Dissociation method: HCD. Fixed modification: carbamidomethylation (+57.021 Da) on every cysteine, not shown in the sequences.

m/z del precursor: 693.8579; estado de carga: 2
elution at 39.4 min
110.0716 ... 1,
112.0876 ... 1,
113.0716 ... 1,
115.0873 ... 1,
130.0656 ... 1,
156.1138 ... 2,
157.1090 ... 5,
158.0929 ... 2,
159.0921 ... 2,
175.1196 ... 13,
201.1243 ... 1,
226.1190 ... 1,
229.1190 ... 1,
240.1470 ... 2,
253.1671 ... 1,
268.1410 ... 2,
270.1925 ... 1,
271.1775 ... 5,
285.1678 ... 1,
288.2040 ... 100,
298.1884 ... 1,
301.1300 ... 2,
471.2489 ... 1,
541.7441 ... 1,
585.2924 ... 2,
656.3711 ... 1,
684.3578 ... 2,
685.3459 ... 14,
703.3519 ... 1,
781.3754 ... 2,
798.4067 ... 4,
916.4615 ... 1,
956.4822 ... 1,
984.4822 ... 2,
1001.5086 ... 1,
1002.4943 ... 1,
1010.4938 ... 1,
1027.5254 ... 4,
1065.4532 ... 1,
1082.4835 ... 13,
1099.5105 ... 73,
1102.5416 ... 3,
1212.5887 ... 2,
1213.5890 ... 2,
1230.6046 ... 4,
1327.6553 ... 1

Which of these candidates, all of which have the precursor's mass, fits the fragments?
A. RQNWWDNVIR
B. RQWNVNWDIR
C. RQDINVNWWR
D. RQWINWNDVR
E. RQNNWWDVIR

RQWNVNWDIR, candidate B. For the b and y ions, the match counts are 8 for A, 14 for B, 5 for C, 7 for D and 7 for E.

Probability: 0.99
Marked peaks:
112.0876	imm. R-NH3
157.1090	y1-H2O
158.0929	y1-NH3
159.0921	imm. W
175.1196	y1
201.1243	int. DI-CO
229.1190	int. DI
268.1410	b2-NH3
270.1925	y2-H2O
271.1775	y2-NH3
285.1678	b2
288.2040	y2
301.1300	int. WN
471.2489	b3
541.7441	b8-NH3(2+)
585.2924	b4
684.3578	b5
685.3459	precursor-NH3(2+)
703.3519	y5
781.3754	b6-NH3
798.4067	b6
916.4615	y7
956.4822	a7
984.4822	b7
1082.4835	b8-NH3
1099.5105	b8
1102.5416	y8
1212.5887	b9
1213.5890	y9-NH3
1230.6046	y9